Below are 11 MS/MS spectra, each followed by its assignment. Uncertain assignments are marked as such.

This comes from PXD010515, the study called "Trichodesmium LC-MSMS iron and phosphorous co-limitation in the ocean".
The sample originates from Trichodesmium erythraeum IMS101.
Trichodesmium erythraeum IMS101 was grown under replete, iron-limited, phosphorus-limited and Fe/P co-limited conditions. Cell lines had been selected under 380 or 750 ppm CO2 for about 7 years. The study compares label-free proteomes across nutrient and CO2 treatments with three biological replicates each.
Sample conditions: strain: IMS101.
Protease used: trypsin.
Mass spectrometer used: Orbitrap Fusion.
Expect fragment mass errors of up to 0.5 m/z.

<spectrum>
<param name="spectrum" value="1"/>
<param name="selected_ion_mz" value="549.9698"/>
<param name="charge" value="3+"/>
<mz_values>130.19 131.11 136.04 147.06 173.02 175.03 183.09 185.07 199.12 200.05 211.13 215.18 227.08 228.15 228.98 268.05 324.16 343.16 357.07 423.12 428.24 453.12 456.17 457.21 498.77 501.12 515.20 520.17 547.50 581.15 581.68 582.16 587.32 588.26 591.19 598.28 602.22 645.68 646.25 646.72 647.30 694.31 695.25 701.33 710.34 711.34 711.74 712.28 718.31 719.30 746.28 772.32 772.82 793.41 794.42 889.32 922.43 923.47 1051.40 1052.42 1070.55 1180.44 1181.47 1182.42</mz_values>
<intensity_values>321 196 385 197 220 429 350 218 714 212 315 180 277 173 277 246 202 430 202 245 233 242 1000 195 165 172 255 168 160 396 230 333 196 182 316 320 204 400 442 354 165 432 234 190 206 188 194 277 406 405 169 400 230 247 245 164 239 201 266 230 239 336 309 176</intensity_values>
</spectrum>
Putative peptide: IILQEEEVLKYDR - confident
Molecular formula: C74H122N18O24 | Calculated mass: 1646.8879 Da | Protein's organism: Trichodesmium erythraeum | Order taken from the database: L3-Q4, Y11-D12
Fragment matches:
Y immonium: 136.04
y1: 175.03
a2: 199.12
b2: 227.08
b7(2+): 428.24
y3: 453.12
y4: 581.15
y9-H2O(2+): 581.68
y9(2+): 591.19
b10(2+): 598.28
y5: 694.31
y5 iso1: 695.25
y11(2+): 711.74
y6: 793.41
y7: 922.43
y8: 1051.40
y9: 1180.44
y9 iso1: 1181.47

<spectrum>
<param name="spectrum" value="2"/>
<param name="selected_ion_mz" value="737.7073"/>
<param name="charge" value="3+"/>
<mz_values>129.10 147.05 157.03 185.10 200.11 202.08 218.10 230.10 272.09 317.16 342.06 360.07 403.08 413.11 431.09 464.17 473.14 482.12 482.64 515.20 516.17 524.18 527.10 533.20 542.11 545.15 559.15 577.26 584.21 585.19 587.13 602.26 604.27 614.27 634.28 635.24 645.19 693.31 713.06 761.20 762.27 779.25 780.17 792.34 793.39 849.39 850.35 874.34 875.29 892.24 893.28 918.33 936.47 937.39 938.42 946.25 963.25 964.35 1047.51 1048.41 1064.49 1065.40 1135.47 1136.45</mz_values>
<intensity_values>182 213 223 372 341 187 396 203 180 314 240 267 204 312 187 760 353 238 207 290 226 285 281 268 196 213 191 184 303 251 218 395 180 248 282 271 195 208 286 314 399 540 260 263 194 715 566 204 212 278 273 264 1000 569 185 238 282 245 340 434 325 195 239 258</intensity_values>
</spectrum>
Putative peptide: SGGSAANSM[Oxidation]IALAQSGGTGIFVAK - confident
Molecular formula: C93H155N27O33S | Calculated mass: 2210.1001 Da | Protein's organism: Trichodesmium erythraeum | Order taken from the database: S1-G3, S4-A5, S8-M9, G17-T18
Fragment matches:
y1-H2O: 129.10
y1: 147.05
y2-H2O: 200.11
b3: 202.08
y2: 218.10
y3: 317.16
b5-H2O: 342.06
b5: 360.07
a6: 403.08
b6-H2O: 413.11
b6: 431.09
y4: 464.17
b7-H2O: 527.10
b7: 545.15
y5: 577.26
b8-H2O: 614.27
y6: 634.28
b9-H2O: 761.20
b9: 779.25
b9 iso1: 780.17
y8: 792.34
y9: 849.39
b10-H2O or b20(2+): 874.34
b10-NH3: 875.29
b10: 892.24
y10: 936.47
y10 iso1: 937.39
b11: 963.25
y11-NH3: 1047.51
y11: 1064.49
y11 iso1: 1065.40
y12: 1135.47

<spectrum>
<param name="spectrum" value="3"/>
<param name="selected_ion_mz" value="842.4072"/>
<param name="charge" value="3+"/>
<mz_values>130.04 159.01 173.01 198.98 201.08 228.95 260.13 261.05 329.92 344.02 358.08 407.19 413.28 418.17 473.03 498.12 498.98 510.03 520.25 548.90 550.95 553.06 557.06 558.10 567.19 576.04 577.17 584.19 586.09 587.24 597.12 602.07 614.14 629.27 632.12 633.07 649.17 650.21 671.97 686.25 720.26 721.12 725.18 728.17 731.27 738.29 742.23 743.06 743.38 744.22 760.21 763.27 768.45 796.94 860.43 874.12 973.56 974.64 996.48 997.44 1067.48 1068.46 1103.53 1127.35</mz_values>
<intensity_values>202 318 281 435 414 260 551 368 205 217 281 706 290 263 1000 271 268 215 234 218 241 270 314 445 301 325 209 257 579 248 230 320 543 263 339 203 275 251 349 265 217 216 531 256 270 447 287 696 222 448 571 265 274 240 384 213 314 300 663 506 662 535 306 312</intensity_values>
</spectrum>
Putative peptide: EDSNWQPMEDLLAGSNAFLFLK - probable
Molecular formula: C114H169N27O36S | Calculated mass: 2524.1944 Da | Protein's organism: Trichodesmium erythraeum | Order taken from the database: E1-W5, P7-L12, G14-N16, A17-F18, L21-K22
Fragment matches:
y1-NH3: 130.04
W immonium: 159.01
y2: 260.13
y3: 407.19
y4: 520.25
b5-H2O: 614.14
b5: 632.12
y6: 738.29
b6-H2O: 742.23
b6: 760.21
y9: 996.48
y9 iso1: 997.44
y10: 1067.48
y10 iso1: 1068.46

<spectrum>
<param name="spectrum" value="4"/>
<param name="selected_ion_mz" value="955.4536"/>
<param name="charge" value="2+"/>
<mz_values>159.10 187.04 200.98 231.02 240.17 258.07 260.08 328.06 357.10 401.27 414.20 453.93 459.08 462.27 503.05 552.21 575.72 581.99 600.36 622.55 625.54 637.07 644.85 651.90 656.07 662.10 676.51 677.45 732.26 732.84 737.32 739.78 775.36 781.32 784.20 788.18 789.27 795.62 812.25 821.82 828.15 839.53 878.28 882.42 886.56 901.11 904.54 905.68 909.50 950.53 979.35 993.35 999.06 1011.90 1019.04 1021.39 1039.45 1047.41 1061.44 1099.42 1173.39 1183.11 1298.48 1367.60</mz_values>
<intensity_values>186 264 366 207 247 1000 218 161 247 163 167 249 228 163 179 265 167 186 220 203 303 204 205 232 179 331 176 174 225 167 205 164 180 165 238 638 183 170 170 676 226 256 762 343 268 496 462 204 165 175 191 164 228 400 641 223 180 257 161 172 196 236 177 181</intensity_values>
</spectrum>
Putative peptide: AWVWDDSGDPTKYEIK - confident
Molecular formula: C88H124N20O28 | Calculated mass: 1908.8894 Da | Protein's organism: Trichodesmium erythraeum | Order taken from the database: A1-W2, D5-G8, T11-K12, Y13-E14
Fragment matches:
W immonium: 159.10
b2-H2O: 240.17
b2: 258.07
y2: 260.08
b3: 357.10
y4: 552.21
y6: 781.32
y7: 878.28
b15(2+): 882.42
y8: 993.35
y12: 1367.60

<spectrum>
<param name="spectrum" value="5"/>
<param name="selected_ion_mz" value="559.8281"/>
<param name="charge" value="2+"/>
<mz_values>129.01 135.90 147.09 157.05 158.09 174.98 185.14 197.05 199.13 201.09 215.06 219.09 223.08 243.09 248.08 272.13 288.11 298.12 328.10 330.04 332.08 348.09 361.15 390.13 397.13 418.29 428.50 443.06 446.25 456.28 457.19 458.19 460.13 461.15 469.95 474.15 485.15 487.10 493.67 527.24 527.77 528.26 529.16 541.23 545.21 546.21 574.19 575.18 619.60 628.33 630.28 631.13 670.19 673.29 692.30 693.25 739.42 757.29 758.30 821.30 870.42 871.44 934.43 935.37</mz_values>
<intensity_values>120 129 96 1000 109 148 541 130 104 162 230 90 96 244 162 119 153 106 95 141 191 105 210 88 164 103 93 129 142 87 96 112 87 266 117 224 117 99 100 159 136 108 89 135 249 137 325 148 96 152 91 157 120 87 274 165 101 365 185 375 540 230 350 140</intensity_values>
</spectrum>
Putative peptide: AILEM[Oxidation]ALLTK - confident
Molecular formula: C50H91N11O15S | Calculated mass: 1117.6417 Da | Protein's organism: Trichodesmium erythraeum | Order taken from the database: A1-I2
Fragment matches:
y1-H2O: 129.01
y1: 147.09
a2: 157.05
b2: 185.14
y2: 248.08
b3: 298.12
y3: 361.15
y4-NH3: 457.19
y4: 474.15
y5-H2O: 527.24
y5: 545.21
b5: 574.19
b5 iso1: 575.18
y6: 692.30
y7: 821.30
y8: 934.43
y8 iso1: 935.37

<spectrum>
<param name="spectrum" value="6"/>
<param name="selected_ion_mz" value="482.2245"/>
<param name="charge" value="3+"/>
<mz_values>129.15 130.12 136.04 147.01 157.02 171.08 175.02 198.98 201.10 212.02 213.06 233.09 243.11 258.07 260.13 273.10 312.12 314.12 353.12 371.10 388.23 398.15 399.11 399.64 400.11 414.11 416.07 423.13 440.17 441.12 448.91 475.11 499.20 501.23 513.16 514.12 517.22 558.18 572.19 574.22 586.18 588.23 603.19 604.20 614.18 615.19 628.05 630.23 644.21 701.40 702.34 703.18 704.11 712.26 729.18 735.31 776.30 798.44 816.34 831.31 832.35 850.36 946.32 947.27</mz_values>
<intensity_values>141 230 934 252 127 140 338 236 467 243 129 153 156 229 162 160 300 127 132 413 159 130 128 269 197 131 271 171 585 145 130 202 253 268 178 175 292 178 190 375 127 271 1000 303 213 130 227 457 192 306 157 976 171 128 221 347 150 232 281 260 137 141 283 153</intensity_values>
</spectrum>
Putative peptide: TPNWDDIYQHR - confident
Molecular formula: C64H89N19O20 | Calculated mass: 1443.6531 Da | Protein's organism: Trichodesmium erythraeum | Order taken from the database: T1-P2, N3-W4
Fragment matches:
Y immonium: 136.04
a2: 171.08
y1: 175.02
b2: 198.98
y2: 312.12
y3-NH3: 423.13
y3: 440.17
y3 iso1: 441.12
b4: 499.20
y4: 603.19
y4 iso1: 604.20
b5: 614.18
b6: 729.18
y6: 831.31
y6 iso1: 832.35
y7: 946.32
y7 iso1: 947.27

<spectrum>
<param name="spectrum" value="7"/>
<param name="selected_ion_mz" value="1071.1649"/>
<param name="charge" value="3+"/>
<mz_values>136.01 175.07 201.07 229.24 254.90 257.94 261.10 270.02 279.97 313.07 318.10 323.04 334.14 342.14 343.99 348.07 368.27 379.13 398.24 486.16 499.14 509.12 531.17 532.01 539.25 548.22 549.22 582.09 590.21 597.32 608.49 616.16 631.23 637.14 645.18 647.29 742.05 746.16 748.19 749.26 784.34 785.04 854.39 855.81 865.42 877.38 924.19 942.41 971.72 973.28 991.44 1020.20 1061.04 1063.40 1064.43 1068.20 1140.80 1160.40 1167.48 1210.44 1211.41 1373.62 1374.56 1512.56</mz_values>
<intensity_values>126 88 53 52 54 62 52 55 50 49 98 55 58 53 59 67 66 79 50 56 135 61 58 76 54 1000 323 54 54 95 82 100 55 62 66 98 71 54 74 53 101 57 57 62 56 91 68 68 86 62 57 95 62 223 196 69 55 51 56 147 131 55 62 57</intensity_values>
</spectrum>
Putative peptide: GGLSALVDAMVDSQEYSDYFGEETVPYLR - probable
Molecular formula: C142H211N33O50S | Calculated mass: 3210.4703 Da | Order taken from the database: G1-L6, V7-A9, M10-D18, G21-E22, E23-T24, P26-L28
Fragment matches:
Y immonium: 136.01
y1: 175.07
y2-H2O: 270.02
b6: 499.14
y4-NH3: 531.17
y4: 548.22
y4 iso1: 549.22
y5: 647.29
b9: 784.34
y7: 877.38
y9: 1063.40
y10: 1210.44
y10 iso1: 1211.41
y11: 1373.62

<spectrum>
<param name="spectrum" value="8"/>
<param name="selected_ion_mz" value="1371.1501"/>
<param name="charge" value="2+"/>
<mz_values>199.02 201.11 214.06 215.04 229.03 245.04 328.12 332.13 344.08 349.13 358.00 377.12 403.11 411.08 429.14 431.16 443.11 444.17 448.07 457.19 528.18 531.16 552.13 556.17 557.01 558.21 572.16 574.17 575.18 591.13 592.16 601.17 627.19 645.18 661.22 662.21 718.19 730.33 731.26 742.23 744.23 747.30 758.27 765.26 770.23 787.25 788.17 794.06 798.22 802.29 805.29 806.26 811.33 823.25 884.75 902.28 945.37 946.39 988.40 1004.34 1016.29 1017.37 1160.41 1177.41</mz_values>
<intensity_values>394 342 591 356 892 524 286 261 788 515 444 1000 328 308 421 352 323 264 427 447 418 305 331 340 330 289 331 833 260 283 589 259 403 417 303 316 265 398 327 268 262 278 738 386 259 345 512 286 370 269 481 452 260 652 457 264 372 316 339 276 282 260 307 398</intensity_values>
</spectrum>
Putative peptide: VNYAGSSGSPTGVNTNNFAIDEVVEIS - possible
Fragment matches:
b2: 214.06
a3: 349.13
b3: 377.12
b4: 448.07
b6-H2O: 574.17
b6: 592.16
b7-H2O: 661.22
b7-NH3: 662.21
b8-H2O: 718.19
b9-H2O: 805.29
b9: 823.25
b10-H2O: 902.28
b11-NH3: 1004.34
b13: 1177.41

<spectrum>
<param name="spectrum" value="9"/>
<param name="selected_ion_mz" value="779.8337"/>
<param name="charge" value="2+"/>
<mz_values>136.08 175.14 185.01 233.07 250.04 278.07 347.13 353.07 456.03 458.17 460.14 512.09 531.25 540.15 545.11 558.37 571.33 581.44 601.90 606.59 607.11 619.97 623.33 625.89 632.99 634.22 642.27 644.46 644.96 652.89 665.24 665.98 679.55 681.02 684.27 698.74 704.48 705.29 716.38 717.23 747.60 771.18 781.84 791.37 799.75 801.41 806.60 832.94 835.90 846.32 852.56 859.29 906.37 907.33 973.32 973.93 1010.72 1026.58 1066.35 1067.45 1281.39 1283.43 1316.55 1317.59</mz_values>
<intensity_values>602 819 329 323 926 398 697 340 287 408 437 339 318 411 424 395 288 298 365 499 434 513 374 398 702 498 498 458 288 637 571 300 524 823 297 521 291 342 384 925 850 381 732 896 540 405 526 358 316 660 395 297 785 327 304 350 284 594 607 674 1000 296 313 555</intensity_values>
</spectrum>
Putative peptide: NYSQC[Carbamidomethyl]DSMLIGDR - confident
Molecular formula: C62H99N19O24S2 | Calculated mass: 1557.6552 Da | Protein's organism: Trichodesmium erythraeum | Order taken from the database: N1-Y2, S3-Q4, M8-L9, G11-D12
Fragment matches:
Y immonium: 136.08
y1: 175.14
a2: 250.04
b2: 278.07
y3: 347.13
y4: 460.14
y6: 704.48
parent-H2O(2+): 771.18
y7: 791.37
y8: 906.37
y8 iso1: 907.33
y9: 1066.35
y11: 1281.39

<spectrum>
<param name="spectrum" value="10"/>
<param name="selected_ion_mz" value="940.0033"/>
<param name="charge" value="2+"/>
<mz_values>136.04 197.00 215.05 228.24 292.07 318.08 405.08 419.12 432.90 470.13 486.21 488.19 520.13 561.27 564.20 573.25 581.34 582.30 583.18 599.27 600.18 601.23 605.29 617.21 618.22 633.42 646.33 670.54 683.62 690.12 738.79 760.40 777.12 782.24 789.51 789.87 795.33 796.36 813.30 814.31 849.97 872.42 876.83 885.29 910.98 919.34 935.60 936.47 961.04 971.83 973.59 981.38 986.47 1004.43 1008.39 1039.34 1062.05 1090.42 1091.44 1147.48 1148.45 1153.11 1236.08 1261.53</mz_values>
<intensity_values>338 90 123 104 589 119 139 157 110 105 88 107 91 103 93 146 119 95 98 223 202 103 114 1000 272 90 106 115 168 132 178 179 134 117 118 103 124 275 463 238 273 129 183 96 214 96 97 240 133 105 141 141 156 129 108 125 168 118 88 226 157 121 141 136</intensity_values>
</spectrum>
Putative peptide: YQITILGGGYPVPTTNGK - confident
Molecular formula: C86H135N21O26 | Calculated mass: 1877.9887 Da | Protein's organism: Trichodesmium erythraeum | Order taken from the database: Y1-Q2, T4-L6, G8-Y10, P11-V12, N16-K18
Fragment matches:
b2: 292.07
y3: 318.08
b3: 405.08
y4: 419.12
b4-H2O: 488.19
y5: 520.13
y6-H2O: 599.27
y6: 617.21
y6 iso1: 618.22
b7: 789.51
y8-H2O: 795.33
y8-NH3: 796.36
y8: 813.30
y8 iso1: 814.31
b9-H2O: 885.29
y11: 1090.42
y11 iso1: 1091.44
y12: 1147.48
y12 iso1: 1148.45

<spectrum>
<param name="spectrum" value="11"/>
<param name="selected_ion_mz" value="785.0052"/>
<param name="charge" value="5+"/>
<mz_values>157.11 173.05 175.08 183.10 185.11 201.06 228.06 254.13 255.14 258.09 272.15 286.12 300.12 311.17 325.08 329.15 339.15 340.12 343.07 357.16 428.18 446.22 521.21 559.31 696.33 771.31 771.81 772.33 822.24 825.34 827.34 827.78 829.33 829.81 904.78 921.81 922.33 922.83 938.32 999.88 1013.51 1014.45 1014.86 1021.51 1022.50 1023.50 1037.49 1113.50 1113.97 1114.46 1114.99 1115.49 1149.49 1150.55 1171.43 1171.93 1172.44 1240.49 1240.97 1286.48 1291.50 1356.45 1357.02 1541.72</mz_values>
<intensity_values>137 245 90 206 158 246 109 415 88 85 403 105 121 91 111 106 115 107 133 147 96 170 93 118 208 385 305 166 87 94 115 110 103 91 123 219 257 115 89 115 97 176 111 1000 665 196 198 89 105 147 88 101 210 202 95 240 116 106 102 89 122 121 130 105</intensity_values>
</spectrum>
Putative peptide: LSALAEAGVIWVMTHDSIALGEDGPTHQPVEHIASLR - confident
Molecular formula: C173H274N48O54S | Calculated mass: 3919.9891 Da | Protein's organism: Trichodesmium erythraeum | Order taken from the database: L1-S2, L4-V12, M13-T14, S17-I18, A19-D23, G24-H27, P29-V30, A34-L36
Fragment matches:
y1-H2O: 157.11
a2: 173.05
y1: 175.08
b2-H2O: 183.10
b2: 201.06
b3-H2O: 254.13
b3: 272.15
y4: 446.22
y5: 559.31
y6: 696.33
y14(2+): 771.31
y7: 825.34
y23(3+): 827.34
b29(3+) or y27(3+): 999.88
y19(2+): 1014.45
y9: 1021.51
y9 iso1: 1022.50
y21(2+): 1114.46
y10: 1149.49
y22(2+): 1171.93
y35(3+): 1240.97
y25(2+): 1356.45
y14: 1541.72